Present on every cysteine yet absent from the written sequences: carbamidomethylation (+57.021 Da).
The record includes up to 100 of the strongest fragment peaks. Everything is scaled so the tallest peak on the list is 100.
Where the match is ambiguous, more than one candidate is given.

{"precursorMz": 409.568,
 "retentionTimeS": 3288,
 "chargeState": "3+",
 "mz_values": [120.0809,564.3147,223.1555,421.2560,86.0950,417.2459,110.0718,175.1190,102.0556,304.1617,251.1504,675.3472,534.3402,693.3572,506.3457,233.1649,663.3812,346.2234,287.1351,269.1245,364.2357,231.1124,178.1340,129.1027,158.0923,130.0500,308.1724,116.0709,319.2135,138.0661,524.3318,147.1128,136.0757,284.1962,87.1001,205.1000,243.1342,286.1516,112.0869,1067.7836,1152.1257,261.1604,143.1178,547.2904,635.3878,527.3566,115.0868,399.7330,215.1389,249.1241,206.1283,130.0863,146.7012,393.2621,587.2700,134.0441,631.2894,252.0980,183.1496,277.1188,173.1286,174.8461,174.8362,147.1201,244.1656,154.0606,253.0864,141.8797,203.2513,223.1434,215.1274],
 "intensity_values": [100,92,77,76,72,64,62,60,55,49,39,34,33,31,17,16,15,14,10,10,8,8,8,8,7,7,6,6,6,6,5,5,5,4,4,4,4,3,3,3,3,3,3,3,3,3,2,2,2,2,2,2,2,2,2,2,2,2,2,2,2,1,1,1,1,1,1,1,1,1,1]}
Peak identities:
| m/z | ion |
|---|---|
| 175.1190 | y1 +R |
| 304.1617 | y2 +E |
| 417.2459 | y3 +I |
| 564.3147 | y4 +F |
| 693.3572 | y5 +E |
| 251.1504 | b2 +HI |
| 364.2357 | b3 +I |
| 421.2560 | b4 +G |
| 534.3402 | b5 +I |
| 663.3812 | b6 +E |
| 158.0923 | y1-NH3 |
| 286.1516 | y2-H2O |
| 287.1351 | y2-NH3 |
| 547.2904 | y4-NH3 |
| 675.3472 | y5-H2O |
| 346.2234 | b3-H2O |
| 223.1555 | a2 |
| 393.2621 | a4 |
| 506.3457 | a5 |
| 635.3878 | a6 |
| 215.1389 | internal IE-CO |
| 233.1649 | internal FI-CO |
| 243.1342 | internal IE |
| 249.1241 | internal EF-CO |
| 261.1604 | internal FI |
| 277.1188 | internal EF |
| 284.1962 | internal IIG |
| 86.0950 | imm(L/I) |
| 102.0556 | imm(E) |
| 110.0718 | imm(H) |
| 112.0869 | imm(R-NH3) |
| 120.0809 | imm(F) |
Sequence: HIIGIEFIER, probability 0.99
Molecular formula: C57H91N15O15; Calculated monoisotopic mass: 1225.6819 Da; Matched intensity: 88%; Protein's organism: Schistosoma mansoni; Neutral mass: 1225.682 Da

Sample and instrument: The sample material stems from Schistosoma mansoni. Sample details: material: esophageal fragment; time: adult, 45 days after mouse infection. Digest: trypsin.